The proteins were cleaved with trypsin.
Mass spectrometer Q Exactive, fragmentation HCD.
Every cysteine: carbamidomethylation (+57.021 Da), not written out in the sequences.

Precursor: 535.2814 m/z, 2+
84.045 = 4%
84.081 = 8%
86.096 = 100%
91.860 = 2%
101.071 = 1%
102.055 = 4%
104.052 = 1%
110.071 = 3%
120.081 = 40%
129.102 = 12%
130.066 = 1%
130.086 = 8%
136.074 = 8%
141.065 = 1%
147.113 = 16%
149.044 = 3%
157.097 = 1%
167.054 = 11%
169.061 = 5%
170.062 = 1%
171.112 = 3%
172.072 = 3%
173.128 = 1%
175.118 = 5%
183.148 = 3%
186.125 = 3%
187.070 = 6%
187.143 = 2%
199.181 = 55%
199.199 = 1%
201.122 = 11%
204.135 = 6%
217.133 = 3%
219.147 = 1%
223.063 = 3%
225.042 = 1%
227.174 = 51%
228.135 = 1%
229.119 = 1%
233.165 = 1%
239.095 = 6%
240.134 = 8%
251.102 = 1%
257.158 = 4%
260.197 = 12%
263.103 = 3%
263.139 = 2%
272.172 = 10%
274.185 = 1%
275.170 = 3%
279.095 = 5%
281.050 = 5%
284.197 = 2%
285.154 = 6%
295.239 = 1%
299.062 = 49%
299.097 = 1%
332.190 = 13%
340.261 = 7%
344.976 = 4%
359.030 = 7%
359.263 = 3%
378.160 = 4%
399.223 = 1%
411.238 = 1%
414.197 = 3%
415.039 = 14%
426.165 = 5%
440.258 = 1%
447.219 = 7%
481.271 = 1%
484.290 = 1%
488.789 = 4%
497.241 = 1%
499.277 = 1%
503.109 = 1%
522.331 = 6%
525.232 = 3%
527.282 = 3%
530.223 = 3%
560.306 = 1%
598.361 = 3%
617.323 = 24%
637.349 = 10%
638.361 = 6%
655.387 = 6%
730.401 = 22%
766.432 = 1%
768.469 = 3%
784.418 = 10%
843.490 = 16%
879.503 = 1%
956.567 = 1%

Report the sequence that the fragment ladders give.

The precursor m/z of 535.2814 at charge 2+ translates to a neutral mass of 1068.548 Da.

We read the y series from the C-terminus, starting from water plus a proton (19.018):
y1 147.113: +128.095 = K
y2 260.197: +113.084 = L/I
y3 359.263: +99.066 = V
y4 522.331: +163.068 = Y
y5 637.349: +115.018 = D
y6 784.418: +147.069 = F
Last y ion to whole peptide (MH+): 285.14 = a gap, perhaps E + R, or V + W

Partial sequence: [gap 285.14]FDYVLK. Mass does not tell L from I, so L stands for either.

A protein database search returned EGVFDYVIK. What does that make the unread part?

285.14 = EGV (calculated 285.132)
The peptide's calculated mass is 1068.549 Da.

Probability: 99%
Assigned peaks: immonium E-H2O = 84.045, immonium K-NH3 = 84.081, immonium L/I = 86.096, a1 = 102.055, immonium F = 120.081, y1-H2O = 129.102, y1-NH3 = 130.086, immonium Y = 136.074, y1 = 147.113, b2-H2O = 169.061, b2 = 187.070, y2 = 260.197, y3 = 359.263, int FDY = 426.165, y4 = 522.331, int VFDY = 525.232, b5-H2O = 530.223, y5 = 637.349, y6 = 784.418